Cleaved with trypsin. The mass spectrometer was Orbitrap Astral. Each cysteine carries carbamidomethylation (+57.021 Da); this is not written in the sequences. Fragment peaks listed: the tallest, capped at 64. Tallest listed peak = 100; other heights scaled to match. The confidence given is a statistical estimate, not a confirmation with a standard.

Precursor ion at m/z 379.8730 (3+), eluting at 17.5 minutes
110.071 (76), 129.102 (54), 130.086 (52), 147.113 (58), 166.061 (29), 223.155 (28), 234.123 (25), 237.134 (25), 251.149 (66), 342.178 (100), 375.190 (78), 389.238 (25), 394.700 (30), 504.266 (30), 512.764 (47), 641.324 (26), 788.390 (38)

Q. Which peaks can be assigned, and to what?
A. y1 +K (147.113) | y3 +LE (389.238) | y4 +D (504.266) | y5 +H (641.324) | y6 +F (788.390) | y6²⁺ (394.700) | y8²⁺ +HV (512.764) | y8³⁺ (342.178) | b2 +LH (251.149) | b6²⁺ (375.190) | y1-H2O (129.102) | y1-NH3 (130.086) | a2 (223.155) | internal HV (237.134) | imm(H) (110.071)

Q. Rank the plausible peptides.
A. LHVFHDLEK (0.99)